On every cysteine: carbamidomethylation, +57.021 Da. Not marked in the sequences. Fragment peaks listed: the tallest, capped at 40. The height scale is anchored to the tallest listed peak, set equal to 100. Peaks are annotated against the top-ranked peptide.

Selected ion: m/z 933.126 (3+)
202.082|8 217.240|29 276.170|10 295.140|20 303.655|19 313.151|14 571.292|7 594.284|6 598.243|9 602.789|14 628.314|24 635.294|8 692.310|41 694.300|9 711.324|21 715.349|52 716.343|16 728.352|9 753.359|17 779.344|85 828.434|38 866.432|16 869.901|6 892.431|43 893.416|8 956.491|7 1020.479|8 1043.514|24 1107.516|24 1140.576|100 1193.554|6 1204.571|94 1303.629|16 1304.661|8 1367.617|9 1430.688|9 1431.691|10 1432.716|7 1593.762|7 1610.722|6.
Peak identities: 1140.576 y20-NH3++; 1204.571 y11; 779.344 y7; 715.349 y7-CH4SO; 892.431 y8; 692.310 y6; 828.434 y8-CH4SO; 628.314 y6-CH4SO; 1043.514 y10-CH4SO; 1107.516 y10; 711.324 b7-NH3; 295.140 internal PSQ-H2O; 1303.629 b24-NH3++; 602.789 y11++; 313.151 internal PSQ; 1431.691 y13-CH4SO; 276.170 internal FK; 598.243 b6-NH3; 728.352 b7; 1367.617 y12; 202.082 internal NS; 1020.479 y9; 635.294 y5; 571.292 y5-CH4SO; 956.491 y9-CH4SO; 1593.762 b14; 1610.722 y14; 869.901 y15++; 594.284 y11-NH3++
Shortlist:
1. ALDNSNLLAFKDQYPSQLSGGM(ox)QQR (0.90)
PTMs: oxidation on M22 | Monoisotopic mass: 2796.3501 Da | Cleavages seen: 11 of 24 | Protein match: Quaternary amine transport ATP-binding protein (IGS65_002935, A0AAX1K3U8) | Protein positions: 147-171 | Residues the ladder does not order: A1-L7, L8-F10, D12-Q13, G21-R25

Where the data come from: The sample analysed here came from Streptococcus mutans serotype C. Experimental condition: material: cytoplasmic membrane; medium: Terleckyj defined medium; genotype: wild type. Digestion: trypsin. Acquisition instrument: Q Exactive HF.